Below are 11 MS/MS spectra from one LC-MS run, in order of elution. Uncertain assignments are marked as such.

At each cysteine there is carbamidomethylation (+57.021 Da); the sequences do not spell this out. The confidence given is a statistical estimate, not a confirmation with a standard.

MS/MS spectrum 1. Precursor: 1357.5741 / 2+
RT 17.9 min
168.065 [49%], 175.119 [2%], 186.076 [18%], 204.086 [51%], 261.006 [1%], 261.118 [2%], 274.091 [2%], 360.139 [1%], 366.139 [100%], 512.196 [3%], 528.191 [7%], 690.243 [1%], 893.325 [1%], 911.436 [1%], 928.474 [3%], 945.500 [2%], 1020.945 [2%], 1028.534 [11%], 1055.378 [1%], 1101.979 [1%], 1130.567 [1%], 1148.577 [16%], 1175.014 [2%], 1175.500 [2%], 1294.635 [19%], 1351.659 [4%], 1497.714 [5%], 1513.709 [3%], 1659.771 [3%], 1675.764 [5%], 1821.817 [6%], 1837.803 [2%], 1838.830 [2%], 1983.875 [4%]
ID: none found

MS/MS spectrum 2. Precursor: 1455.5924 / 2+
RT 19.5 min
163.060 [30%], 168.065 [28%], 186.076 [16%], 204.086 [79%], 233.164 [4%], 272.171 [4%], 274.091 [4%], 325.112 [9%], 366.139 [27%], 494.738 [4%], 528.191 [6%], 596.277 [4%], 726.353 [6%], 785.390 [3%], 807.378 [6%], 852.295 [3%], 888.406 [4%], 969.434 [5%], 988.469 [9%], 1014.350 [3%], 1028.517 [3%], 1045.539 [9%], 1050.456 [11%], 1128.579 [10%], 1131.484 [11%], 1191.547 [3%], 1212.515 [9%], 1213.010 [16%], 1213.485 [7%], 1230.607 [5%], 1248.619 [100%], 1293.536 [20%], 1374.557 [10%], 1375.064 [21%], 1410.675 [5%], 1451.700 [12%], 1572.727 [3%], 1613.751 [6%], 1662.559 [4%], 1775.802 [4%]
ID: FLPSNGSAPR with an N-glycan of about 1865 Da, composition not settled
Assignment confidence: fairly confident, 90%
Fragment assignments:
m/z 1248.619: Y1
m/z 204.086: HexNAc
m/z 168.065: HexNAc-2H2O
m/z 366.139: HexHexNAc
m/z 186.076: HexNAc-H2O
m/z 1451.700: Y2
m/z 1045.539: Y0
m/z 1613.751: Y3
m/z 726.353: Y2++
m/z 528.191: Hex2HexNAc
m/z 807.378: Y3++
m/z 969.434: Y5++
m/z 272.171: y2
m/z 888.406: Y4++
m/z 1775.802: Y4
m/z 233.164: a2
m/z 785.390: y8

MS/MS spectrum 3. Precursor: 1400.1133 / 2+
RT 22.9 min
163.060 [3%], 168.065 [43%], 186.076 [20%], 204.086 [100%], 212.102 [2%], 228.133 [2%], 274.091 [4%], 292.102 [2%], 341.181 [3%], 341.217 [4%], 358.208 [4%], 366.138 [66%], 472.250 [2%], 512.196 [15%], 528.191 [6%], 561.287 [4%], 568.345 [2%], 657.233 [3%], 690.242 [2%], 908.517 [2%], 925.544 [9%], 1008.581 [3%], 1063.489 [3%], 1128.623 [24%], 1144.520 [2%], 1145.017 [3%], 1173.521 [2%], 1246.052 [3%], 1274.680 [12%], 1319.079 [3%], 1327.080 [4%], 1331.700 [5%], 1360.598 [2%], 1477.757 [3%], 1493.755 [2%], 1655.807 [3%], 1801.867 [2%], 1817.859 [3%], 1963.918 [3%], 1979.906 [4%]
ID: LLNINPNK carrying about 1874 Da of N-glycan of unsettled composition
Assignment confidence: fairly confident, 90%
Fragment assignments:
m/z 204.086: HexNAc
m/z 366.138: HexHexNAc
m/z 168.065: HexNAc-2H2O
m/z 1128.623: Y1
m/z 186.076: HexNAc-H2O
m/z 512.196: HexHexNAcFuc
m/z 1274.680: Y1+Fuc
m/z 925.544: Y0
m/z 528.191: Hex2HexNAc
m/z 1331.700: Y2
m/z 358.208: y3
m/z 341.217: b3
m/z 341.181: y3-NH3
m/z 1477.757: Y2+Fuc
m/z 1655.807: Y4
m/z 1817.859: Y5
m/z 472.250: y4
m/z 1493.755: Y3
m/z 568.345: b5
m/z 228.133: internal LN
m/z 212.102: internal NP

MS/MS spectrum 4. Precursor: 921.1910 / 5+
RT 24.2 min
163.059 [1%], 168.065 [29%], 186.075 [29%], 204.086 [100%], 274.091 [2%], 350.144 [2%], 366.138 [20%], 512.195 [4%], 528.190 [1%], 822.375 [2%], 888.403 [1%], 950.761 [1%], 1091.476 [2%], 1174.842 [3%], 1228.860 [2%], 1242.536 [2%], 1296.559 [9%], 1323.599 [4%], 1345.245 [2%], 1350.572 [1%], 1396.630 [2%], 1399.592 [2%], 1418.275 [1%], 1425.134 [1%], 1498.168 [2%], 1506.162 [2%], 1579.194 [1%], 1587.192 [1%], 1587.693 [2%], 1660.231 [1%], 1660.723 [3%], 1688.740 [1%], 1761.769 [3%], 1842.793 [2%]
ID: no peptide assigned

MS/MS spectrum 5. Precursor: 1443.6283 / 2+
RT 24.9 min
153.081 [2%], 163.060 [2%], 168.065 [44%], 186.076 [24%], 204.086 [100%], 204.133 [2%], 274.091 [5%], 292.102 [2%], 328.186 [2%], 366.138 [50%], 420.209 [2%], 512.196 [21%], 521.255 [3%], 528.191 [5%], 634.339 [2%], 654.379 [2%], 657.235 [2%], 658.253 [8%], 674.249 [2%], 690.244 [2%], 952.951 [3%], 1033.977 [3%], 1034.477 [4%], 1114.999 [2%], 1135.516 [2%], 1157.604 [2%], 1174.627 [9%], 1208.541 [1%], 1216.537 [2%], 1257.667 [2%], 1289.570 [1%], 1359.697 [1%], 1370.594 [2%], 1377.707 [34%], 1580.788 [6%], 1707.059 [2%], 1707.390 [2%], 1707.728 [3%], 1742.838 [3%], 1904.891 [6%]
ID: IVDVNLTSEGK, glycosylated (about 1712 Da of glycan, composition uncertain)
Assignment confidence: fairly confident, 90%
Fragment assignments:
m/z 204.086: HexNAc
m/z 366.138: HexHexNAc
m/z 168.065: HexNAc-2H2O
m/z 1377.707: Y1
m/z 186.076: HexNAc-H2O
m/z 512.196: HexHexNAcFuc
m/z 1174.627: Y0
m/z 1904.891: Y4
m/z 1580.788: Y2
m/z 528.191: Hex2HexNAc
m/z 1034.477: Y5++ iso1
m/z 1742.838: Y3
m/z 521.255: y5
m/z 952.951: Y4++
m/z 1033.977: Y5++
m/z 328.186: b3
m/z 420.209: y4
m/z 654.379: b6
m/z 634.339: y6
m/z 204.133: y2

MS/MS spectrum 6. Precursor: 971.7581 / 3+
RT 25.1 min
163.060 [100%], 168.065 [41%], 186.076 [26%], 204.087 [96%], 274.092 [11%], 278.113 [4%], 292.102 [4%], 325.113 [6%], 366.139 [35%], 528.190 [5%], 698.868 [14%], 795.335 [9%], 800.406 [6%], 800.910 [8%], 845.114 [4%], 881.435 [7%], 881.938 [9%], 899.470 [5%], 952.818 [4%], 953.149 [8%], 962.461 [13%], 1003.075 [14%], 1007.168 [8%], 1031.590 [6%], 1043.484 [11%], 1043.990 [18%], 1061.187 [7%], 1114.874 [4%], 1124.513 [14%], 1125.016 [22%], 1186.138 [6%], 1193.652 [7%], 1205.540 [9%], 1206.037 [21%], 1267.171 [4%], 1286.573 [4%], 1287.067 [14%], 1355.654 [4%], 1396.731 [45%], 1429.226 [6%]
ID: not identified

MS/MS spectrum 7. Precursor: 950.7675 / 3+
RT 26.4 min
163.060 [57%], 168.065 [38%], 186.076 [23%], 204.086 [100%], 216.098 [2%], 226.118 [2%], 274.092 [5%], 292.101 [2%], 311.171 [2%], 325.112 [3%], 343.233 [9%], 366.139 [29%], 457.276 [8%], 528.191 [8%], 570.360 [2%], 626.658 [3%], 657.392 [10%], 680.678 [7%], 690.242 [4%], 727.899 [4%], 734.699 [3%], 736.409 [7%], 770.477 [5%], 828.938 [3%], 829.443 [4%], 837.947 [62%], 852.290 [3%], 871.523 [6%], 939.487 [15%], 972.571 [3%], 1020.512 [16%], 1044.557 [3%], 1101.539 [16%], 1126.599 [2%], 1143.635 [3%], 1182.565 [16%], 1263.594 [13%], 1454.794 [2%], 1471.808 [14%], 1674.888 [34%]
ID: LSQGNTTLSINPVK with an N-glycan of about 1378 Da, composition not settled
Assignment confidence: fairly confident, 90%
Fragment assignments:
m/z 204.086: HexNAc
m/z 837.947: Y1++
m/z 168.065: HexNAc-2H2O
m/z 1674.888: Y1
m/z 366.139: HexHexNAc
m/z 186.076: HexNAc-H2O
m/z 1020.512: Y3++
m/z 1101.539: Y4++
m/z 1182.565: Y5++
m/z 939.487: Y2++
m/z 1471.808: Y0
m/z 657.392: y6
m/z 343.233: y3
m/z 457.276: y4
m/z 528.191: Hex2HexNAc
m/z 680.678: Y3+++
m/z 736.409: Y0++
m/z 871.523: y8
m/z 770.477: y7
m/z 972.571: y9
m/z 734.699: Y4+++
m/z 626.658: Y2+++
m/z 1143.635: y11
m/z 311.171: b3-H2O
m/z 570.360: y5
m/z 216.098: internal SQ
m/z 1126.599: y11-NH3

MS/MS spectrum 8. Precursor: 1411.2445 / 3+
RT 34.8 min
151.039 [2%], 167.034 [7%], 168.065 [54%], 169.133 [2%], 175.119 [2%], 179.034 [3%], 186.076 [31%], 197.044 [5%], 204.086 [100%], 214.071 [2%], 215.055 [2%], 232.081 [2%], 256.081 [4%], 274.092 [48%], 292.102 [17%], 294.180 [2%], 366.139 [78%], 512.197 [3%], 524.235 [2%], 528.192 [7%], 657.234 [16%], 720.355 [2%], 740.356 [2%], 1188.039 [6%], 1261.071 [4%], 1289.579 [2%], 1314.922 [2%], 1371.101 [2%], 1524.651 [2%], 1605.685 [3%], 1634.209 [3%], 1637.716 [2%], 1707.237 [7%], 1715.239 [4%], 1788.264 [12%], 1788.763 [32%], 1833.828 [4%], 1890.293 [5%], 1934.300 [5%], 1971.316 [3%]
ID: no confident match

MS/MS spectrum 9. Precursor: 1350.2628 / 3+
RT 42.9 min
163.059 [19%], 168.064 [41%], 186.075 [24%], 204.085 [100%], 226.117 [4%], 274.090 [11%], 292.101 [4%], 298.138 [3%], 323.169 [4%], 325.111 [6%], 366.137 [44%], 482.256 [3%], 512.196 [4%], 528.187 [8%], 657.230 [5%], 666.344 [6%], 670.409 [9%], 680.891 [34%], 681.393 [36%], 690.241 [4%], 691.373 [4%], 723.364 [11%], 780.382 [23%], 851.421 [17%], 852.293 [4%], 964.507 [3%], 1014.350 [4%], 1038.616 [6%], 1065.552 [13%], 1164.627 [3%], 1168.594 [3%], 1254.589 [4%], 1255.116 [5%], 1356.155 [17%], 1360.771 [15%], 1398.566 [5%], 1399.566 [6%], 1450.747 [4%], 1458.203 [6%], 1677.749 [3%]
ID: no reliable match

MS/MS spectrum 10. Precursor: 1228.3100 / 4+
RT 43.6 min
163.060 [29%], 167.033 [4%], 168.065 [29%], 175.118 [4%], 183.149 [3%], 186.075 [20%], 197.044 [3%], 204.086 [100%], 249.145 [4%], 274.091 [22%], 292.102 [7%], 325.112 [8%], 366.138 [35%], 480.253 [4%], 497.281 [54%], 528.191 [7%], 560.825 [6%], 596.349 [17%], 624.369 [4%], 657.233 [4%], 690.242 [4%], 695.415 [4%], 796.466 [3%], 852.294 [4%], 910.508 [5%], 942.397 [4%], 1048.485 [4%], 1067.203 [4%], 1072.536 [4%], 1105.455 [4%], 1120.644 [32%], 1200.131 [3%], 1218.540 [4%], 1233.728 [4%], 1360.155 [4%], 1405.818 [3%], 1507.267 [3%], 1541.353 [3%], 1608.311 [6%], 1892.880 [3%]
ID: no peptide assigned

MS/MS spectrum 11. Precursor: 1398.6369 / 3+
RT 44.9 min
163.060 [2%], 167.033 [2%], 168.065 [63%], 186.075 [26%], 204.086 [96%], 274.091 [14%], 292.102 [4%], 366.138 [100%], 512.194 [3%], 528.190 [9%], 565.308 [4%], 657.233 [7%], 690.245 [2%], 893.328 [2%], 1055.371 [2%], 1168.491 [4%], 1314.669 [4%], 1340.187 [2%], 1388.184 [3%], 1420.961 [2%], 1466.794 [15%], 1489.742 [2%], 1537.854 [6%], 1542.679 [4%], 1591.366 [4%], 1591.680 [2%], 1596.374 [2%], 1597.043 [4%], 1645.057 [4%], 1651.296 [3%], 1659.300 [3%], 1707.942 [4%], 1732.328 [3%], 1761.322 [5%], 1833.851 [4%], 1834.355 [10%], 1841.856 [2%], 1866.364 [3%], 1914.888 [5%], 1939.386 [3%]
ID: unknown

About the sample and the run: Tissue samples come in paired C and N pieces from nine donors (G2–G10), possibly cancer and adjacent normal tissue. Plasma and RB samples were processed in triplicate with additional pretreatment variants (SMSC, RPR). Digest: trypsin. MS/MS fragmentation: HCD.